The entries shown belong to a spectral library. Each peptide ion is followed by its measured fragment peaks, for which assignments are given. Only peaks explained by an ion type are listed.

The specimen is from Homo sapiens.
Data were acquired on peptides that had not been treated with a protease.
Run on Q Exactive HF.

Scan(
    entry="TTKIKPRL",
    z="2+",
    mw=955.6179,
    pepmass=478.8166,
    peaks={956.628: (1.00, "precursor"), 626.436: (0.89, "y5"), 84.081: (0.82, "Imm-K-17"), 513.351: (0.81, "y4"), 754.529: (0.74, "y6"), 70.066: (0.49, "Imm-P"), 86.097: (0.35, "Imm-L/I"), 385.256: (0.35, "y3"), 175.108: (0.28, "a2"), 855.575: (0.22, "y7"), 203.103: (0.20, "b2"), 444.283: (0.14, "b4"), 369.255: (0.12, "y6-17^2+"), 74.061: (0.12, "a1"), 331.197: (0.06, "b3"), 368.229: (0.05, "y3-17"), 343.235: (0.04, "internal-TKI")}
)
Reliability: strong, 95%